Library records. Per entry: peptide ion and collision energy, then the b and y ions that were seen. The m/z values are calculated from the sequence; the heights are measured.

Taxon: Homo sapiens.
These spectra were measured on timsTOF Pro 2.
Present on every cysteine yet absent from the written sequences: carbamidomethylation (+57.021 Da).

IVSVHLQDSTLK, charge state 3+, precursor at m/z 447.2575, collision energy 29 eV
260.1969 93 y2
361.2445 36 y3
389.2345 33 b7 2+
448.2766 50 y4
471.2562 94 y8 2+
520.7904 76 y9 2+
536.3191 54 b5
540.7878 51 b10 2+
563.3035 56 y5
564.3064 36 y10 2+
613.8406 59 y11 2+
691.3621 100 y6
804.4462 57 y7
941.5051 44 y8
1040.5735 14 y9
1080.5684 76 b10

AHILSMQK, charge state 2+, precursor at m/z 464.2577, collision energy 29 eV
209.1033 40 b2
275.1714 16 y2
322.1874 47 b3
406.2119 16 y3
435.2714 7 b4
493.2439 16 y4
522.3035 27 b5
606.3279 37 y5
653.3439 28 b6
719.4120 100 y6

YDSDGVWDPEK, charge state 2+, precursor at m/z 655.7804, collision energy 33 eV
276.1554 24 y2
279.0975 61 b2
366.1296 36 b3
373.2082 100 y3
481.1565 48 b4
488.2351 49 y4
538.1780 9 b5
637.2464 10 b6
674.3144 81 y5
773.3828 19 y6
823.3257 20 b7
830.4043 55 y7
938.3527 25 b8
945.4312 23 y8
1032.4633 38 y9
1147.4902 31 y10

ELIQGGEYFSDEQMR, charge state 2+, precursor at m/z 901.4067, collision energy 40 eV
243.1339 57 b2
306.1594 95 y2
356.2180 63 b3
434.2180 75 y3
484.2766 100 b4
541.2980 18 b5
563.2606 95 y4
598.3195 18 b6
678.2875 37 y5
765.3196 45 y6
890.4254 88 b8
912.3880 38 y7
1075.4513 47 y8
1204.4939 37 y9
1318.5369 20 y11
1446.5955 18 y12

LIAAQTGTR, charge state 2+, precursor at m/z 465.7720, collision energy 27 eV
227.1754 5 b2
276.1666 4 y2
298.2125 5 b3
333.1881 3 y3
369.2496 8 b4
434.2358 10 y4
562.2944 18 y5
598.3559 1 b6
633.3315 34 y6
704.3686 100 y7
817.4526 9 y8

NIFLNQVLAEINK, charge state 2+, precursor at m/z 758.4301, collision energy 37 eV
228.1343 100 b2
261.1557 35 y2
374.2398 51 y3
375.2027 56 b3
488.2867 52 b4
503.2824 41 y4
574.3195 42 y5
602.3297 15 b5
687.4036 62 y6
730.3882 61 b6
786.4720 35 y7
829.4567 27 b7
914.5306 40 y8
1028.5735 62 y9
1141.6576 15 y10
1288.7260 14 y11

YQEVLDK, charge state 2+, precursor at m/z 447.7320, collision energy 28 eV
262.1397 33 y2
292.1292 31 b2
375.2238 51 y3
421.1718 30 b3
474.2922 54 y4
520.2402 25 b4
603.3348 100 y5
633.3243 23 b5
731.3934 31 y6
748.3512 19 b6

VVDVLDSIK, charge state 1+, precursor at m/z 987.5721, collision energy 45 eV
199.1441 40 b2
347.2289 71 y3
413.2395 60 b4
462.2558 55 y4
526.3235 69 b5
575.3399 44 y5
674.4083 100 y6
728.3825 89 b7
841.4666 19 b8

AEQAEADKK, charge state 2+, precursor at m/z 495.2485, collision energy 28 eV
275.2078 44 y2
329.1456 80 b3
390.2347 39 y3
400.1827 40 b4
461.2718 33 y4
590.3144 44 y5
661.3515 51 y6
715.2893 33 b7
789.4101 100 y7

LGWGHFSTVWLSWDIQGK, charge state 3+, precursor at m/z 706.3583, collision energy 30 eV
332.1928 33 y3
493.2481 25 b9 2+
551.2725 42 b5
560.3038 60 y5
566.7929 14 y9 2+
586.2878 50 b10 2+
642.8298 100 b11 2+
686.3458 32 b12 2+
698.3409 31 b6
746.3832 72 y6
833.4152 58 y7
880.9414 47 y15 2+
886.4206 24 b8
946.4993 31 y8
985.4890 28 b9

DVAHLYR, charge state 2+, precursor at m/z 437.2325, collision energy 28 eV
215.1026 13 b2
338.1823 39 y2
423.1987 16 b4
451.2664 75 y3
536.2827 13 b5
588.3253 77 y4
659.3624 100 y5